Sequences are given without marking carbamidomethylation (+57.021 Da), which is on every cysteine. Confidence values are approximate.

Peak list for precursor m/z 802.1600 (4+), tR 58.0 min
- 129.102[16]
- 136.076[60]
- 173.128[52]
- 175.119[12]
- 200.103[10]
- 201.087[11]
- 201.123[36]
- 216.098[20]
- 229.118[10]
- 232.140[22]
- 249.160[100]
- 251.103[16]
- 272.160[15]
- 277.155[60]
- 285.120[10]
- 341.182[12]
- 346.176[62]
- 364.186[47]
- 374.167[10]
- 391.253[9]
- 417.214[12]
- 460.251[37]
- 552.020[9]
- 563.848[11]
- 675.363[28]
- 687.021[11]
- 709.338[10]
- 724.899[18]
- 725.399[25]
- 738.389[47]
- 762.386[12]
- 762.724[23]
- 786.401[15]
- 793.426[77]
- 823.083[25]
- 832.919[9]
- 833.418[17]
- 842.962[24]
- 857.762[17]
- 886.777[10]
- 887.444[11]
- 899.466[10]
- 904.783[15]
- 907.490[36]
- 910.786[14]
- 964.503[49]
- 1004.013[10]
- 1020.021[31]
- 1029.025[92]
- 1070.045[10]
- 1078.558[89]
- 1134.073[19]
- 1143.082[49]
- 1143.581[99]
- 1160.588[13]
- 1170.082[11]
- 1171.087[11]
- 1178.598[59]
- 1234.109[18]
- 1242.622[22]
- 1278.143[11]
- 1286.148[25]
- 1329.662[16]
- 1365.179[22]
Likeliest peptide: LYSIASSQAEVENEVHVTVGVVRYDVEGR, high, 99%
Modifications: none
Elemental formula: C139H221N39O48
Mass error: +1.8 ppm
Intensity explained: 76%
Source protein: Sulfite reductase [NADPH] flavoprotein alpha-component (cysJ, P38038)
Protein positions: 387-415
Organism: Escherichia coli
Measured neutral mass: 3204.611 Da
Assignments:
175.12	y1
232.14	y2
460.25	y4
675.36	y12++
724.90	y13++
793.43	y14++
842.96	y15++
907.49	y16++
964.50	y17++
1078.56	y19++
1143.08	y20++
762.39	y20+++
1178.60	y21++
1242.62	y22++
1286.15	y23++
857.76	y23+++
1329.66	y24++
886.78	y24+++
1365.18	y25++
277.16	b2
364.19	b3
1070.05	y19-NH3++
1134.07	y20-H2O++
1170.08	y21-NH3++
1234.11	y22-NH3++
346.18	b3-H2O
249.16	a2
173.13	internal SI-CO
200.10	internal QA
201.09	internal AE
201.12	internal SI
216.10	internal SQ
229.12	internal EV
251.10	internal YS
272.16	internal SIA
374.17	internal ASSQ
136.08	imm. Y
725.40	y13++ iso1
762.72	y20+++ iso1
1143.58	y20++ iso1

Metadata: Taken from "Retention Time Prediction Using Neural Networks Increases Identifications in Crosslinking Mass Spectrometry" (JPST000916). Biological source: Escherichia coli. Conditions of this sample: material: Fanconi anaemia monoubiquitin ligase complex; extract: SCX fractionation; fraction: SCX 25 to 28. Digestion was done with trypsin. Spectra were acquired on Q Exactive.